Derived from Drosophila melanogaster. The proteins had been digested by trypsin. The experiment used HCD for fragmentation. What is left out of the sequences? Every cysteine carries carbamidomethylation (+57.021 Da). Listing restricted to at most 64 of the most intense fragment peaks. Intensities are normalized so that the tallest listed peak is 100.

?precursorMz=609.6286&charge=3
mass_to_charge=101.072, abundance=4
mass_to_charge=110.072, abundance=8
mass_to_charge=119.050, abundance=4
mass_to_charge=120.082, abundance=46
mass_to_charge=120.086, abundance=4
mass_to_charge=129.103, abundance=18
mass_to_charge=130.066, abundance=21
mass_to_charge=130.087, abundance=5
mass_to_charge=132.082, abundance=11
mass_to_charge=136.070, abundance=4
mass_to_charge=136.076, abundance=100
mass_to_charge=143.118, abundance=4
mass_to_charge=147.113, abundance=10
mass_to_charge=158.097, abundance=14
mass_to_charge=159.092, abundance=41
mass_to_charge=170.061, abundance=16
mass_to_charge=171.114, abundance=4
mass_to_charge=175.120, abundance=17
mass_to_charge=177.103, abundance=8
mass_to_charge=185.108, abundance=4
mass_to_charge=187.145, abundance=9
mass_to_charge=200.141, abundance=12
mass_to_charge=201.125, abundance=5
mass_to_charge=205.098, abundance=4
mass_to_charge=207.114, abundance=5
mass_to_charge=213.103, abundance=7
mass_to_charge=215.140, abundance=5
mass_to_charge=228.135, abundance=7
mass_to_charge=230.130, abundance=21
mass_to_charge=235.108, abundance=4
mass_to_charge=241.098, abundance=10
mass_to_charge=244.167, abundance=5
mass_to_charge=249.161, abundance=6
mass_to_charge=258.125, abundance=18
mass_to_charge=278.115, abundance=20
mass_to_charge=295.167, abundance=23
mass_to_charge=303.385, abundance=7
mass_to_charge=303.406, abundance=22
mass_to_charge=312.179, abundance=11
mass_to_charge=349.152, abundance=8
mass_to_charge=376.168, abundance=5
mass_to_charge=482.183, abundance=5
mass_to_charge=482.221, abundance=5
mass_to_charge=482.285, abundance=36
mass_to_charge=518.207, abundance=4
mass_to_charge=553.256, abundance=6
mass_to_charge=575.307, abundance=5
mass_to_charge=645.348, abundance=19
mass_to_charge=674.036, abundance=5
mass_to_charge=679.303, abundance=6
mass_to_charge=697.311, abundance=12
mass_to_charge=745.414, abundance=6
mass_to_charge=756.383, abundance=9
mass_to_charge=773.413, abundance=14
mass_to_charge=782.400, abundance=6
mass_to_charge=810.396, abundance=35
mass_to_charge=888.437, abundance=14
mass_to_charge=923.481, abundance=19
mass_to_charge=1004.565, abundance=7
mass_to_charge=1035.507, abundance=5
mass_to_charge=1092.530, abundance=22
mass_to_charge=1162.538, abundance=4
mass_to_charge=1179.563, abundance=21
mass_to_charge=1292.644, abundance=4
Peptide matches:
#1 WAYNLSGFN(+0.98)QYGLHR [99%]
Mods: deamidation on N9; Chemical formula: C85H115N23O23; Calculated monoisotopic mass: 1825.8536 Da; Error: +5.7 ppm; Matched intensity: 60%; Backbone bonds with an ion: 11 of 14; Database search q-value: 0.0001; Protein: Cytochrome b-c1 complex subunit 7 (UQCR-14, Q9VXI6); Protein's organism: Drosophila melanogaster; Precursor neutral mass: 1825.864 Da; Order not fixed by the main ion series: W1-A2, Y3-N4, G12-L13
Matched peaks: 101.072 [Imm-Q], 110.072 [Imm-H], 120.082 [Imm-F], 136.076 [Imm-Y], 143.118 [internal GL-CO], 159.092 [Imm-W], 171.114 [internal GL], 175.120 [y_1], 177.103 [internal GF-CO], 200.141 [internal NL-CO], 201.125 [internal LS], 205.098 [internal GF], 207.114 [internal AY-CO], 228.135 [internal NL], 230.130 [a_2], 235.108 [internal AY], 258.125 [b_2], 278.115 [internal YN], 312.179 [y_2], 349.152 [internal AYN], 482.285 [y_4], 518.207 [b_4-NH3], 645.348 [y_5], 756.383 [y_6-NH3], 773.413 [y_6], 888.437 [y_7], 1035.507 [y_8], 1092.530 [y_9], 1162.538 [y_10-NH3], 1179.563 [y_10], 1292.644 [y_11]